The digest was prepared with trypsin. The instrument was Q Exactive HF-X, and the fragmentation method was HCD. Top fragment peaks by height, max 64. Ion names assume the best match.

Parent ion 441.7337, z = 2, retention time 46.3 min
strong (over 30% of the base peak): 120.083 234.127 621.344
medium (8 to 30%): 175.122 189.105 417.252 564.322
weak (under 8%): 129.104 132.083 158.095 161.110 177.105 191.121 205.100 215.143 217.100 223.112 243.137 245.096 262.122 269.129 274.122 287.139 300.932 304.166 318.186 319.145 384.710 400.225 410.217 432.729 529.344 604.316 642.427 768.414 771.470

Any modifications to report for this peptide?
Yes, this peptide has carbamidomethylation on the N-terminus.

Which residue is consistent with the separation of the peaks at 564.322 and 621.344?
It works out to 57.022, which fits glycine (G) (residue mass 57.021).

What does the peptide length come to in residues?
The peptide is 7 residues long.

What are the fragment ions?
m/z 175.12: y1 +R
m/z 304.17: y2 +E
m/z 417.25: y3 +I
m/z 564.32: y4 +F
m/z 621.34: y5 +G
m/z 768.41: y6 +F
m/z 384.71: y6++
m/z 262.12: b2 +(+57.02)-GF
m/z 319.15: b3 +G
m/z 158.10: y1-NH3
m/z 287.14: y2-NH3
m/z 400.23: y3-NH3
m/z 604.32: y5-NH3
m/z 234.13: a2
m/z 432.73: precursor-H2O++
m/z 177.11: FG-CO internal
m/z 205.10: FG internal
m/z 215.14: IE-CO internal
m/z 243.14: IE internal
m/z 318.19: GFI internal
m/z 120.08: imm. F

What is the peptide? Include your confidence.
(+57.02)-GFGFIER, probability 85%; alternatively other, probability 15%

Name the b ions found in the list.
b2 and b3.